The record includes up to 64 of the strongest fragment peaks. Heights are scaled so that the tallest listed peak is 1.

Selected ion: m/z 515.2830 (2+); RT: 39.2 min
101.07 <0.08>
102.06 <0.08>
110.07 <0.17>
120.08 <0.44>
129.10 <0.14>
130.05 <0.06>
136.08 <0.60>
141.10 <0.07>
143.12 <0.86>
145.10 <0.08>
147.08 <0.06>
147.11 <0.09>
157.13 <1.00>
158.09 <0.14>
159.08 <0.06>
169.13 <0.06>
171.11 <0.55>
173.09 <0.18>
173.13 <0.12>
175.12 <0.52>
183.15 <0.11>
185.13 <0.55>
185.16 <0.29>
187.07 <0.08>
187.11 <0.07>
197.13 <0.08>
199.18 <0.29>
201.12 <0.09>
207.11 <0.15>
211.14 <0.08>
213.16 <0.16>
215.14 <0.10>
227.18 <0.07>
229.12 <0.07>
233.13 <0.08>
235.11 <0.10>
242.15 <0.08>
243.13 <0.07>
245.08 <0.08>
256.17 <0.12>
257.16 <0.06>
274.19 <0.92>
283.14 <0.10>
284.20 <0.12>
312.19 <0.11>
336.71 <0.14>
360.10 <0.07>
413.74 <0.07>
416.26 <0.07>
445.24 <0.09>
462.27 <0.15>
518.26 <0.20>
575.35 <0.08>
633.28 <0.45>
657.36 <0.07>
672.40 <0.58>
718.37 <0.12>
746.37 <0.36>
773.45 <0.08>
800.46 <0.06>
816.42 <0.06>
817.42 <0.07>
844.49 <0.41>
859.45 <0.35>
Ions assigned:
y1 175.12
y2 274.19
y4 518.26
y5 633.28
y6 746.37
y7 859.45
b2 171.11
b3 284.20
y1-NH3 158.09
y2-NH3 257.16
a2 143.12
int(DED) 360.10
imm. E 102.06
Interpretation: AVLIDEDVR (99%)
PTMs: none
Molecular formula: C44H76N12O16
Error: +1.2 ppm
Matched intensity: 36%
Cleavages seen: 6 of 8
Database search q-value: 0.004
Taxon: Synechococcus elongatus
Precursor neutral mass: 1028.551 Da
Order not shown by the fragments: A1-V2, E6-D7

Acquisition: The sample was obtained from Synechococcus elongatus PCC 7942 = FACHB-805. Conditions of this sample: strain: PCC 7942; material: isolated thylakoid membranes; genotype: wild type; medium: BG11; treatment: growth light (40 µmol photons m-2 s-1); time: 14 days. Enzymatic digestion was performed using trypsin. Tandem mass spectra were obtained on Q Exactive.